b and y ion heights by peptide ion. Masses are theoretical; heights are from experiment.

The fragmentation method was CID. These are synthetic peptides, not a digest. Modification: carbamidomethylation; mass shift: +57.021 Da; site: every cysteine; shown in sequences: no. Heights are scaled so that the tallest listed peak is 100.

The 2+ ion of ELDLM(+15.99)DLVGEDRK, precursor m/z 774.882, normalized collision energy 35
243.134 | 1 = b2
303.214 | 44 = y2
352.190 | 1 = y6++
358.161 | 7 = b3
418.241 | 26 = y3
466.246 | 3 = y8++
471.245 | 5 = b4
539.763 | 5 = y9++
547.283 | 9 = y4
596.306 | 46 = y10++
604.305 | 100 = y5
618.280 | 8 = b5
653.819 | 37 = y11++
701.830 | 11 = b12++
703.373 | 45 = y6
710.361 | 53 = y12++
816.457 | 66 = y7
846.391 | 12 = b7
931.484 | 39 = y8
945.460 | 15 = b8
1002.481 | 3 = b9
1078.520 | 21 = y9
1131.524 | 5 = b10
1191.604 | 6 = y10
1246.551 | 14 = b11
1306.631 | 6 = y11
1402.652 | 7 = b12
1419.715 | 2 = y12

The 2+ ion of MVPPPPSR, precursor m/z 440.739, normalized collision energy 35
175.119 | 1 = y1
228.632 | 1 = y4++
231.116 | 2 = b2
262.151 | 1 = y2
277.158 | 1 = y5++
325.685 | 100 = y6++
328.169 | 1 = b3
359.204 | 1 = y3
375.219 | 1 = y7++
425.222 | 1 = b4
456.257 | 1 = y4
522.274 | 1 = b5
553.309 | 1 = y5
619.327 | 1 = b6
650.362 | 6 = y6
706.359 | 1 = b7
749.430 | 1 = y7

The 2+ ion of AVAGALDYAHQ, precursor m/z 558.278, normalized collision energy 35
171.113 | 8 = b2
242.150 | 9 = b3
284.135 | 13 = y2
299.171 | 6 = b4
317.135 | 1 = y5++
355.172 | 14 = y3
370.208 | 28 = b5
373.677 | 1 = y6++
409.196 | 2 = y7++
437.706 | 1 = y8++
473.225 | 100 = y9++
483.293 | 39 = b6
485.243 | 3 = b10++
518.236 | 24 = y4
522.759 | 4 = y10++
598.320 | 17 = b7
633.263 | 71 = y5
746.347 | 72 = y6
761.383 | 13 = b8
817.384 | 15 = y7
832.420 | 15 = b9
874.405 | 39 = y8
945.442 | 69 = y9
969.479 | 7 = b10
1044.511 | 1 = y10

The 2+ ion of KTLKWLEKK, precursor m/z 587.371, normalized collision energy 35
230.150 | 3 = b2
236.168 | 1 = b4++
259.171 | 1 = y4++
275.208 | 33 = y2
329.208 | 1 = b5++
343.234 | 5 = b3
352.211 | 1 = y5++
404.250 | 5 = y3
416.258 | 3 = y6++
450.271 | 2 = b7++
471.329 | 18 = b4
472.800 | 7 = y7++
514.319 | 98 = b8++
517.334 | 11 = y4
523.324 | 100 = y8++
657.408 | 7 = b5
703.414 | 30 = y5
770.492 | 12 = b6
831.509 | 15 = y6
899.535 | 87 = b7
944.593 | 24 = y7
1027.630 | 58 = b8
1045.641 | 46 = y8

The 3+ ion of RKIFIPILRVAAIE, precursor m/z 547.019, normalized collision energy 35
261.145 | 4 = y2
273.182 | 1 = b4++
285.203 | 1 = b2
329.698 | 5 = y6++
329.724 | 5 = b5++
332.182 | 2 = y3
378.250 | 2 = b6++
386.240 | 1 = y7++
398.287 | 1 = b3
403.219 | 1 = y4
434.792 | 4 = b7++
491.308 | 15 = y9++
491.334 | 15 = b8++
502.287 | 1 = y5
547.850 | 1 = y10++
569.385 | 2 = b9++
618.919 | 2 = b10++
654.437 | 30 = b11++
658.388 | 14 = y6
658.440 | 14 = b5
689.956 | 27 = b12++
741.974 | 1 = y13++
746.498 | 100 = b13++
755.493 | 1 = b6
771.472 | 4 = y7
868.577 | 1 = b7
884.556 | 1 = y8
981.609 | 5 = y9
981.661 | 5 = b8
1094.693 | 1 = y10